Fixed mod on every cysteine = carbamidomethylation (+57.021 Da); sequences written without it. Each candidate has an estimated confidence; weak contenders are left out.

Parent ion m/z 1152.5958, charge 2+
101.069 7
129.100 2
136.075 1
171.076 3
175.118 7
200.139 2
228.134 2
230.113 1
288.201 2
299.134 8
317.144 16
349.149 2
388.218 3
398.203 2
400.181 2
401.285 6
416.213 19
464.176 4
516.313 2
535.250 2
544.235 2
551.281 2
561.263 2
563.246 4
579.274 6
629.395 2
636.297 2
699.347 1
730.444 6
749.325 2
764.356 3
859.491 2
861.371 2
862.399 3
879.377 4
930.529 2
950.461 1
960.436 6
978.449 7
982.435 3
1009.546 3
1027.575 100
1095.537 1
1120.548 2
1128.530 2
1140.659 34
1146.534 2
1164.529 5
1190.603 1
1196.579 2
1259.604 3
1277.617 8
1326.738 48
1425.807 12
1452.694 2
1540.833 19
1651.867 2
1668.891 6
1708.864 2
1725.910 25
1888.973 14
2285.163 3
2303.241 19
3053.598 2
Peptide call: STQVYGQDVWLPAETLDLIR
Probability correct: 0.99
Modified residues: none
Formula: C104H162N26O33
Precursor mass error: -1.2 ppm
Intensity explained: 88%
Cleavages seen: 17 of 19
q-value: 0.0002
Protein: Isocitrate dehydrogenase [NADP] (icd, P08200)
Organism: Escherichia coli
Observed mass: 2303.177 Da
Fragment assignments:
y9: 1027.575
y11: 1326.738
y10: 1140.659
y15: 1725.910
b4: 416.213
y13: 1540.833
b3: 317.144
y16: 1888.973
y12: 1425.807
b11: 1277.617
b3-H2O: 299.134
immonium Q: 101.069
b9: 978.449
y1: 175.118
b5: 579.274
y6: 730.444
y3: 401.285
b9-H2O: 960.436
y14: 1668.891
b10: 1164.529
b8: 879.377
int(YGQD): 464.176
b11-H2O: 1259.604
a4: 388.218
b7: 764.356
b2-H2O: 171.076
y4: 516.313
b8-H2O: 861.371
y7: 859.491
a5: 551.281
b4-H2O: 398.203
int(QV): 228.134
y14-NH3: 1651.867
int(GQDV): 400.181
b5-H2O: 561.263
y2: 288.201
b6: 636.297
y8: 930.529
int(YGQ): 349.149
y5: 629.395
int(QV-CO): 200.139
immonium Y: 136.075
int(TQ): 230.113
a9: 950.461

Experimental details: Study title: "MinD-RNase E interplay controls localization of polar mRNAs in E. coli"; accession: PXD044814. Species sampled: Escherichia coli. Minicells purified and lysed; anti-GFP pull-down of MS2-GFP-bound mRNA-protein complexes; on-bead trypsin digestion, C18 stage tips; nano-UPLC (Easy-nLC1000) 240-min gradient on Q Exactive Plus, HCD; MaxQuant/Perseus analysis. Recorded for this sample: strain: chi1488 (minicell-producing); material: minicells (cell poles); extract: anti-GFP pull-down of MS2-GFP-bound RNA, on-bead tryptic digest. The enzyme used for digestion was trypsin. Spectra from Q Exactive Plus. Fragment m/z values are singly charged equivalents where a charge could be assigned, and as recorded otherwise.